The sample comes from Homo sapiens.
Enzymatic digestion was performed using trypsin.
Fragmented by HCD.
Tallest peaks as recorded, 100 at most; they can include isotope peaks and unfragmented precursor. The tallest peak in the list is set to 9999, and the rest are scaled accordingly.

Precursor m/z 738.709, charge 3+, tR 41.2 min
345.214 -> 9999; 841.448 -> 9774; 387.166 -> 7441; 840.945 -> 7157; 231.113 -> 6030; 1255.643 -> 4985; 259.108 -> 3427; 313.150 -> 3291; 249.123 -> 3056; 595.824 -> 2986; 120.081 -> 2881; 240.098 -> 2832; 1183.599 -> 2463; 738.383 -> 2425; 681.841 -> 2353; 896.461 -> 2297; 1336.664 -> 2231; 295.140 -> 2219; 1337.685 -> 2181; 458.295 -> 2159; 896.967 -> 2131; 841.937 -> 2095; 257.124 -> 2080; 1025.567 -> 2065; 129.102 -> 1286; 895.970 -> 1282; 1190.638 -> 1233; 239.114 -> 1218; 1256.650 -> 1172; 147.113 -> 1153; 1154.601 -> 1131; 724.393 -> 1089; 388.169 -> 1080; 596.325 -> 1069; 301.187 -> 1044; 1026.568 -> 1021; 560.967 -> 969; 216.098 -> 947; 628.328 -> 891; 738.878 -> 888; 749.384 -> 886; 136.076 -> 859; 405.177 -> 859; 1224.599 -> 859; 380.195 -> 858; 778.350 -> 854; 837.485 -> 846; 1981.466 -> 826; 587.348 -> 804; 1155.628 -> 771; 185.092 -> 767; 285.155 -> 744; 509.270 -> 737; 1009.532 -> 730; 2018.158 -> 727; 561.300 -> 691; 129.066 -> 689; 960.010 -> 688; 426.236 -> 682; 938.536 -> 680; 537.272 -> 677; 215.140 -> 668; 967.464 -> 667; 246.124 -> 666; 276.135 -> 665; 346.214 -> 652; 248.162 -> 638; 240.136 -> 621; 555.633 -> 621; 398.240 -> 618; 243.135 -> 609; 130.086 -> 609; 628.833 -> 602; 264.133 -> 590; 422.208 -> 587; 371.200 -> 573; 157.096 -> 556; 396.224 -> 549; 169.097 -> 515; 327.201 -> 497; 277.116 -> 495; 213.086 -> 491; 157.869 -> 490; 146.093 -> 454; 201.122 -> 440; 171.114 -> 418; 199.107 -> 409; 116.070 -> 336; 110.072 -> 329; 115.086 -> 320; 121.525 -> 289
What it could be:
1) EFQQPSQITESTIHEIPTK isolated at M+1 (confidence 90%)
PTMs: none; Formula: C97H153N25O34; Share of listed intensity explained: 64%; Observed mass: 2213.105 Da (M+1 peak)
Annotation: 147.113 (y1), 248.162 (y2), 345.214 (y3), 458.295 (y4), 587.348 (y5), 724.393 (y6), 837.485 (y7), 938.536 (y8), 1025.567 (y9), 1154.601 (y10), 1255.643 (y11), 628.328 (y11++), 840.945 (y15++), 277.116 (b2), 405.177 (b3), 129.102 (y1-H2O), 130.086 (y1-NH3), 116.070 (y2-NH3++), 327.201 (y3-H2O), 895.970 (y16-H2O++), 896.461 (y16-NH3++), 960.010 (y17-H2O++), 259.108 (b2-H2O), 387.166 (b3-H2O), 249.123 (a2), 157.096 (int PS-CO), 171.114 (int PT-CO), 185.092 (int PS), 199.107 (int PT), 215.140 (int IT), 216.098 (int SQ), 243.135 (int EI), 257.124 (int QQ), 276.135 (int FQ), 295.140 (int QPS-H2O), 313.150 (int QPS), 380.195 (int IHE), 426.236 (int PSQI), 110.072 (Imm-H), 120.081 (Imm-F), 346.214 (y3 M+1), 388.169 (b3-H2O M+1), 628.833 (y11++ M+1), 841.448 (y15++ M+1), 896.967 (y16-NH3++ M+1), 1026.568 (y9 M+1), 1256.650 (y11 M+1)